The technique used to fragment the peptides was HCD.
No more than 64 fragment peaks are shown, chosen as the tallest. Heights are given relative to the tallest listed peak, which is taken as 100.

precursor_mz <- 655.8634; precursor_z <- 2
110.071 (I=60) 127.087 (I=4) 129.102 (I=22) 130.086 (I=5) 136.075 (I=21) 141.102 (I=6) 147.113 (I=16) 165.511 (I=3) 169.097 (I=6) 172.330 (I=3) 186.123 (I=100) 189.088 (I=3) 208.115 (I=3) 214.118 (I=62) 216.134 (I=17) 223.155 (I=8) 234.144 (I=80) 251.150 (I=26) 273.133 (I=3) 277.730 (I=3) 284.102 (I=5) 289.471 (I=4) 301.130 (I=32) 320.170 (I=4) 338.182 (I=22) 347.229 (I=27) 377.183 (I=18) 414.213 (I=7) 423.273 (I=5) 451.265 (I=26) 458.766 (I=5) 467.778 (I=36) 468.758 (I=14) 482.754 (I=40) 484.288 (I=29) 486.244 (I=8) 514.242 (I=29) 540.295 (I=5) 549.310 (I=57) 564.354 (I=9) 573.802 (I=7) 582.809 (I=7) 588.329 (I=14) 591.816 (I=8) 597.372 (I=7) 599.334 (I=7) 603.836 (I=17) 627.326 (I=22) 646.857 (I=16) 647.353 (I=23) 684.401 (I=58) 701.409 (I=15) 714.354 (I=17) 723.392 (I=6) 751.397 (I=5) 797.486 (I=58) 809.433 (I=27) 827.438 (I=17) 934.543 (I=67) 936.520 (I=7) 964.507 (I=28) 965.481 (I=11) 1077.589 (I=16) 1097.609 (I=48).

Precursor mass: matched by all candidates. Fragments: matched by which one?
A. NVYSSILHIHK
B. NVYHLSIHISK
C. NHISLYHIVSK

B: NVYHLSIHISK. Matched ions (b and y): 8 for A, 21 for B and 4 for C.

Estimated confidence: 99%
Annotation:
| m/z | ion |
|---|---|
| 186.123 | a2+ |
| 234.144 | y2+ |
| 934.543 | y8+ |
| 214.118 | b2+ |
| 110.071 | Imm-H |
| 684.401 | y6+ |
| 797.486 | y7+ |
| 549.310 | y9++ |
| 1097.609 | y9+ |
| 482.754 | b8++ |
| 467.778 | y8++ |
| 301.130 | internal YH |
| 514.242 | b4+ |
| 484.288 | y4+ |
| 964.507 | b8+ |
| 809.433 | b7-H2O+ |
| 347.229 | y3+ |
| 251.150 | internal HL |
| 451.265 | internal HLSI |
| 647.353 | precursor-NH3++ |
| 627.326 | b5+ |
| 338.182 | internal HLS |
| 129.102 | y1-H2O+ |
| 136.075 | Imm-Y |
| 377.183 | b3+ |
| 714.354 | b6+ |
| 216.134 | y2-H2O+ |
| 827.438 | b7+ |
| 646.857 | precursor-H2O++ |
| 147.113 | y1+ |
| 1077.589 | b9+ |
| 223.155 | internal HL-CO |
| 486.244 | a4+ |
| 599.334 | a5+ |
| 582.809 | b10++ |
| 573.802 | b10-H2O++ |
| 414.213 | internal YHL |
| 597.372 | y5+ |
| 540.295 | y9-H2O++ |
| 458.766 | y8-H2O++ |
| 130.086 | y1-NH3+ |
| 320.170 | internal HLS-H2O |
| 273.133 | internal YH-CO |